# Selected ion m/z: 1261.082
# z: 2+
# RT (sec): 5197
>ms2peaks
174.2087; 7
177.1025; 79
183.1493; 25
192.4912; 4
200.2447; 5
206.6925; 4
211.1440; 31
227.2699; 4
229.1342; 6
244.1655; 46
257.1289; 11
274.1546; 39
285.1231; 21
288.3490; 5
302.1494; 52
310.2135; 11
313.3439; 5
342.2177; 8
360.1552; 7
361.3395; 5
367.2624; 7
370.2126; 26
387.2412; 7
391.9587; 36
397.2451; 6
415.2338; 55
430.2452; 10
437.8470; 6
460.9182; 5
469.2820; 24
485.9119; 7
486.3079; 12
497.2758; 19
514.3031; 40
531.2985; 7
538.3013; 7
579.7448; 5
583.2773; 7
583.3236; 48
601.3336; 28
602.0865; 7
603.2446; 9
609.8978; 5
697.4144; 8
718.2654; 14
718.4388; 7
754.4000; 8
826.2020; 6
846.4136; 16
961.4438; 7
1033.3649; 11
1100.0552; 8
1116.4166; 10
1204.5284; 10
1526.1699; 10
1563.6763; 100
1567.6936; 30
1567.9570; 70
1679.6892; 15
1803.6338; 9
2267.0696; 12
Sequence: (cam)-FPIVSIEDPFDQDDWETWPK 0.75
Observed mass: 2520.149 Da
Explained peaks: 177.1025 [a1+], 183.1493 [int. PI-CO], 211.1440 [int. PI], 244.1655 [y2+], 274.1546 [a2+], 302.1494 [b2+], 310.2135 [int. PIV], 360.1552 [int. DPF], 387.2412 [a3+], 397.2451 [int. PIVS], 415.2338 [b3+], 430.2452 [y3+], 486.3079 [a4+], 514.3031 [b4+], 531.2985 [y4+], 583.3236 [b5-H2O+], 601.3336 [b5+], 603.2446 [int. PFDQD], 718.2654 [int. PFDQDD], 846.4136 [y6+], 961.4438 [y7+], 1204.5284 [y9+], 1563.6763 [y12+]

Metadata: Sample: Schistosoma mansoni. Experimental condition: material: esophageal fragment; time: adult, 45 days after mouse infection. Digestion enzyme: trypsin.